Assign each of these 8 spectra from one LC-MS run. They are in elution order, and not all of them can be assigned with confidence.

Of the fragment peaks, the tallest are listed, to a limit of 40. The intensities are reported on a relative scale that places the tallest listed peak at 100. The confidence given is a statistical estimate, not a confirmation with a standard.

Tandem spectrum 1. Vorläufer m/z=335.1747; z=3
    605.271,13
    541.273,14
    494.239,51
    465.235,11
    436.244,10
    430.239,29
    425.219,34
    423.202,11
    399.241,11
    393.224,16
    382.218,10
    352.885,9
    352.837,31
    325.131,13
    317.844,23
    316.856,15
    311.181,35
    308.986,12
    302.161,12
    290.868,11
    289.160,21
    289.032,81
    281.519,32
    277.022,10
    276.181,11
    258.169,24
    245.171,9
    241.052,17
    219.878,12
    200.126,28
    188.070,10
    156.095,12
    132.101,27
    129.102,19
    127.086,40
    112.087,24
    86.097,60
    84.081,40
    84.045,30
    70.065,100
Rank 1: unidentified

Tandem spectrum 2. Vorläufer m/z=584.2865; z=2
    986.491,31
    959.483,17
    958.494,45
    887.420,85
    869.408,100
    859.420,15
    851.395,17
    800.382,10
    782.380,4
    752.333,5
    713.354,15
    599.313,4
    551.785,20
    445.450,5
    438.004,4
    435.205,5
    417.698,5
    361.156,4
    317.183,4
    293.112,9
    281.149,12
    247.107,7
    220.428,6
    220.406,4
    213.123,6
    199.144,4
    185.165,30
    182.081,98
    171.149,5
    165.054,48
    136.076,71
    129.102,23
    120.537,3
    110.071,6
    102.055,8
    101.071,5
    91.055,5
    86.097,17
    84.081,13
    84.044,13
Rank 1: VVRDENSSVY - 98%
Calculated mass: 1166.5568 Da; Mass error: +1.4 ppm; Matched intensity: 67%
What each peak is:
    986.491,31 "b9+"
    959.483,17 "n/a"
    958.494,45 "a9+"
    887.420,85 "b8+"
    869.408,100 "b8-H2O+"
    859.420,15 "a8+"
    851.395,17 "n/a"
    800.382,10 "b7+"
    782.380,4 "b7-H2O+"
    752.333,5 "n/a"
    713.354,15 "b6+"
    599.313,4 "b5+"
    551.785,20 "n/a"
    445.450,5 "n/a"
    438.004,4 "n/a"
    435.205,5 "b8-H2O++"
    417.698,5 "n/a"
    361.156,4 "n/a"
    317.183,4 "n/a"
    293.112,9 "n/a"
    281.149,12 "y2+"
    247.107,7 "n/a"
    220.428,6 "n/a"
    220.406,4 "n/a"
    213.123,6 "n/a"
    199.144,4 "b2+"
    185.165,30 "n/a"
    182.081,98 "y1+"
    171.149,5 "a2+"
    165.054,48 "n/a"
    136.076,71 "imm Y"
    129.102,23 "n/a"
    120.537,3 "n/a"
    110.071,6 "n/a"
    102.055,8 "imm E"
    101.071,5 "n/a"
    91.055,5 "n/a"
    86.097,17 "n/a"
    84.081,13 "n/a"
    84.044,13 "imm E-H2O"

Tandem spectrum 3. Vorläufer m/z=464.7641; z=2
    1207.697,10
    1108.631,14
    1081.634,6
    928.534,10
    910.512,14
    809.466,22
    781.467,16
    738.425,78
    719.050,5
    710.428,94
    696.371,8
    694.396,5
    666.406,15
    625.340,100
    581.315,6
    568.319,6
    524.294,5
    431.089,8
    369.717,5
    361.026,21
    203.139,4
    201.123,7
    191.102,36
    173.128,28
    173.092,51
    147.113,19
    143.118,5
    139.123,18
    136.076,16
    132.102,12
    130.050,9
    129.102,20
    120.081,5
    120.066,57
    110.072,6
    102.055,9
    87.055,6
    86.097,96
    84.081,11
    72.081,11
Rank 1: TPRGGVGIAT - 90%
Calculated mass: 927.5138 Da; Mass error: -0.1 ppm; Matched intensity: 67%
What each peak is:
    1207.697,10 "n/a"
    1108.631,14 "n/a"
    1081.634,6 "n/a"
    928.534,10 "n/a"
    910.512,14 "n/a"
    809.466,22 "b9+"
    781.467,16 "a9+"
    738.425,78 "b8+"
    719.050,5 "n/a"
    710.428,94 "a8+"
    696.371,8 "n/a"
    694.396,5 "n/a"
    666.406,15 "n/a"
    625.340,100 "b7+"
    581.315,6 "n/a"
    568.319,6 "b6+"
    524.294,5 "internal PRGGVG"
    431.089,8 "n/a"
    369.717,5 "b8++"
    361.026,21 "n/a"
    203.139,4 "n/a"
    201.123,7 "n/a"
    191.102,36 "y2+"
    173.128,28 "n/a"
    173.092,51 "y2-H2O+"
    147.113,19 "n/a"
    143.118,5 "n/a"
    139.123,18 "n/a"
    136.076,16 "n/a"
    132.102,12 "n/a"
    130.050,9 "n/a"
    129.102,20 "n/a"
    120.081,5 "n/a"
    120.066,57 "y1+"
    110.072,6 "n/a"
    102.055,9 "y1-H2O+"
    87.055,6 "n/a"
    86.097,96 "imm L/I"
    84.081,11 "n/a"
    72.081,11 "imm V"

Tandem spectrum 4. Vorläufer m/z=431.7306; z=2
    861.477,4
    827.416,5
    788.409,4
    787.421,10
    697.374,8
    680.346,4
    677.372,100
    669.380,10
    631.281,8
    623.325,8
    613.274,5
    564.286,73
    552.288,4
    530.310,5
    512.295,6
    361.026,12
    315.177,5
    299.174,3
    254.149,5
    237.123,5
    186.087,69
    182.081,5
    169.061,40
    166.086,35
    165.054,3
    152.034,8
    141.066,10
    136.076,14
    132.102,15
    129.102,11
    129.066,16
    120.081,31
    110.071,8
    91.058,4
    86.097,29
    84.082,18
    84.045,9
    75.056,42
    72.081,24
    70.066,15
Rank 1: unidentified

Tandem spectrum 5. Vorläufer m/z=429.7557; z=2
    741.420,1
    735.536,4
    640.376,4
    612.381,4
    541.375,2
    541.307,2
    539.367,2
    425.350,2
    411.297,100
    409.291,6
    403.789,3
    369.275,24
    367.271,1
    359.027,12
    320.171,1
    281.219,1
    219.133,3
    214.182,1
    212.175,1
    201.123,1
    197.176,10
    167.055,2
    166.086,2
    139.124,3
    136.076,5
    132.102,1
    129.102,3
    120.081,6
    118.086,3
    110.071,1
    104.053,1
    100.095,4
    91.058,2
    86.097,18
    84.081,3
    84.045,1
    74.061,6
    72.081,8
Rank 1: SPRISVTV - 60%
What each peak is:
    741.420,1 "b7+"
    735.536,4 "n/a"
    640.376,4 "b6+"
    612.381,4 "a6+"
    541.375,2 "n/a"
    541.307,2 "b5+"
    539.367,2 "n/a"
    425.350,2 "n/a"
    411.297,100 "n/a"
    409.291,6 "n/a"
    403.789,3 "n/a"
    369.275,24 "n/a"
    367.271,1 "n/a"
    359.027,12 "n/a"
    320.171,1 "n/a"
    281.219,1 "n/a"
    219.133,3 "y2+"
    214.182,1 "n/a"
    212.175,1 "n/a"
    201.123,1 "y2-H2O+"
    197.176,10 "n/a"
    167.055,2 "n/a"
    166.086,2 "n/a"
    139.124,3 "n/a"
    136.076,5 "n/a"
    132.102,1 "n/a"
    129.102,3 "n/a"
    120.081,6 "n/a"
    118.086,3 "y1+"
    110.071,1 "n/a"
    104.053,1 "n/a"
    100.095,4 "n/a"
    91.058,2 "n/a"
    86.097,18 "imm L/I"
    84.081,3 "n/a"
    84.045,1 "n/a"
    74.061,6 "imm T"
    72.081,8 "imm V"

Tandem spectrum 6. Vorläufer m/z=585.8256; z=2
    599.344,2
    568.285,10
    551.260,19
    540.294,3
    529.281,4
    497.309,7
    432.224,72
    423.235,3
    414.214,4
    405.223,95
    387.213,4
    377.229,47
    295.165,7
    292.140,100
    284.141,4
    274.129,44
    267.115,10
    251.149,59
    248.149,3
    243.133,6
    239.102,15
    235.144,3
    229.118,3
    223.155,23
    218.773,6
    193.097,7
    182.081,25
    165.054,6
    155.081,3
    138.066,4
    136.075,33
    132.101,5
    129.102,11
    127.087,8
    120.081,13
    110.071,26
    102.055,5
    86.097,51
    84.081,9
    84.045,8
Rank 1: none found

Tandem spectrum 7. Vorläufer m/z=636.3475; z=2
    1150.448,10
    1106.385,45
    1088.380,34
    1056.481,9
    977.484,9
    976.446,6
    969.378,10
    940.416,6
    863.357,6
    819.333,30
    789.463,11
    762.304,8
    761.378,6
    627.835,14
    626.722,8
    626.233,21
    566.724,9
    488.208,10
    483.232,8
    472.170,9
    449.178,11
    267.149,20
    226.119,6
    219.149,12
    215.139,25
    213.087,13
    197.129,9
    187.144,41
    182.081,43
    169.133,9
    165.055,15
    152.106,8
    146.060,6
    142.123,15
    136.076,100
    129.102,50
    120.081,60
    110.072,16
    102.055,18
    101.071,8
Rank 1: no reliable match

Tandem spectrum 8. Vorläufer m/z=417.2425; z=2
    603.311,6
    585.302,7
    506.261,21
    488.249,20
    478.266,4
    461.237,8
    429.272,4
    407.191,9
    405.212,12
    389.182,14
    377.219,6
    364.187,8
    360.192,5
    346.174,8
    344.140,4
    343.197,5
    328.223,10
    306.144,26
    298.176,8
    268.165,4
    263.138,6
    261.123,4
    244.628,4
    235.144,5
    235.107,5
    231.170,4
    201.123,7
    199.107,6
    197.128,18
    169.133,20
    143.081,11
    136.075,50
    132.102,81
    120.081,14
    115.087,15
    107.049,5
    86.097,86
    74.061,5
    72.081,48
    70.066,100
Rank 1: AAYVTPVL - 95%
Calculated mass: 832.4695 Da; Mass error: +1.2 ppm; Matched intensity: 90%
What each peak is:
    603.311,6 "b6+"
    585.302,7 "b6-H2O+"
    506.261,21 "b5+"
    488.249,20 "b5-H2O+"
    478.266,4 "a5+"
    461.237,8 "internal YVTP"
    429.272,4 "y4+"
    407.191,9 "n/a"
    405.212,12 "b4+"
    389.182,14 "n/a"
    377.219,6 "a4+"
    364.187,8 "internal YVT"
    360.192,5 "n/a"
    346.174,8 "internal YVT-H2O"
    344.140,4 "n/a"
    343.197,5 "n/a"
    328.223,10 "y3+"
    306.144,26 "b3+"
    298.176,8 "internal VTP"
    268.165,4 "n/a"
    263.138,6 "internal YV"
    261.123,4 "n/a"
    244.628,4 "n/a"
    235.144,5 "internal YV-CO"
    235.107,5 "internal AY"
    231.170,4 "y2+"
    201.123,7 "internal VT"
    199.107,6 "internal TP"
    197.128,18 "internal PV"
    169.133,20 "internal PV-CO"
    143.081,11 "b2+"
    136.075,50 "imm Y"
    132.102,81 "y1+"
    120.081,14 "n/a"
    115.087,15 "a2+"
    107.049,5 "n/a"
    86.097,86 "imm L/I"
    74.061,5 "imm T"
    72.081,48 "imm V"
    70.066,100 "imm P"

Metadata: The sample was prepared from Homo sapiens. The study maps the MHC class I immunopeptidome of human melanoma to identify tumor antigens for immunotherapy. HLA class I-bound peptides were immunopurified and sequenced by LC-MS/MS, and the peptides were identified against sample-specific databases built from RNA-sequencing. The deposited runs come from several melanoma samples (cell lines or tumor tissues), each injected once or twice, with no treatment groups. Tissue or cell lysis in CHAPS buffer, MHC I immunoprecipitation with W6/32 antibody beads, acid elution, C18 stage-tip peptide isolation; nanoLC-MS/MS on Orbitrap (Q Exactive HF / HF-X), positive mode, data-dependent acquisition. Conditions of this sample: extract: MHC class I immunoprecipitated peptides. Data were acquired on peptides that had not been treated with a protease.